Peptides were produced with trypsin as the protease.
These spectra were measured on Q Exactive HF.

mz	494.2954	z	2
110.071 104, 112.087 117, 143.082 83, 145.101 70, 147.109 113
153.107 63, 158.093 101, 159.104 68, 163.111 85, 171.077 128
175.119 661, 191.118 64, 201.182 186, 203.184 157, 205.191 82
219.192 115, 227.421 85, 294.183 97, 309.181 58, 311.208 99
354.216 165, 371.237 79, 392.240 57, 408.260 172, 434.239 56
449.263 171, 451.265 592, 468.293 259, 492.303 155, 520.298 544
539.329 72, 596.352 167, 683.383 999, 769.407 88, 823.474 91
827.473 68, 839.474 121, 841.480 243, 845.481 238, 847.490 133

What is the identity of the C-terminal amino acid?
R = arginine.

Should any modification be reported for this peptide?
Yes, it is modified: an iTRAQ 8-plex tag on the N-terminus.

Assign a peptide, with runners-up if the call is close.
* [iTRAQ8plex]-SGAPPVR, 0.95

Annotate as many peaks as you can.
112.087 is Imm-R-NH3, 158.093 is y1-NH3, 175.119 is y1, 354.216 is y3-NH3, 371.237 is y3, 392.240 is b1, 449.263 is b2, 451.265 is y4-NH3, 468.293 is y4, 492.303 is a3, 520.298 is b3, 539.329 is y5, 596.352 is y6

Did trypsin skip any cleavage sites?
There are none.